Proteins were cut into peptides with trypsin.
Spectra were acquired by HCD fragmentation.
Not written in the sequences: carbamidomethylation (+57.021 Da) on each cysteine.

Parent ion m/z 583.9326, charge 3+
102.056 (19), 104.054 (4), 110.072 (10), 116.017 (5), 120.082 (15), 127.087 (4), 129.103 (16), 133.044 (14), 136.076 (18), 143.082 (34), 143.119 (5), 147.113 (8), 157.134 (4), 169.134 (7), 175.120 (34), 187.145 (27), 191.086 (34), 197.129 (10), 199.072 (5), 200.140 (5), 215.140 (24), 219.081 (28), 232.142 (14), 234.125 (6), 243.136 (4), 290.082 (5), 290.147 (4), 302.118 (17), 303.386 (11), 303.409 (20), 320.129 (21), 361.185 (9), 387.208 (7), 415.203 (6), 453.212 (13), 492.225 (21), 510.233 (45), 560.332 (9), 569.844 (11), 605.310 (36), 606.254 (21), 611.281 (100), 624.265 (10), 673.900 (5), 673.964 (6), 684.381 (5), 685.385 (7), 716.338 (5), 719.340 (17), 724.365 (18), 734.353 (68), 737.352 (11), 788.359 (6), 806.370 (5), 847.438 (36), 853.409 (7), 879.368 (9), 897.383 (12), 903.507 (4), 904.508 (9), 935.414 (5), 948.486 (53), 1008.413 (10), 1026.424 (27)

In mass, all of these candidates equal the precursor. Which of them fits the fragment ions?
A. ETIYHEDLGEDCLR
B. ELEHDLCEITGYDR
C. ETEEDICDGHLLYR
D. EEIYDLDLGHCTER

Final answer: B, ELEHDLCEITGYDR.

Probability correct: 99%
Annotated peaks:
102.06	a(1)
110.07	immonium H
133.04	immonium C(cam)
136.08	immonium Y
175.12	y(1)
215.14	a(2)
243.14	b(2)
290.08	int(CE)
290.15	y(2)
453.21	y(3)
492.23	y(4)-H2O
510.23	y(4)
606.25	b(5)-H2O
611.28	y(5)
624.27	b(5)
719.34	b(6)-H2O
724.37	y(6)
737.35	b(6)
853.41	y(7)
879.37	b(7)-H2O
897.38	b(7)
1008.41	b(8)-H2O
1026.42	b(8)
Probable second peptide in the scan: SMTIEIMEGR, charge 2, m/z 583.78; its peaks: b(2) 219.08, y(2) 232.14, b(3) 320.13, y(3) 361.19, y(5) 605.31, y(6) 734.35, y(7) 847.44, y(8) 948.49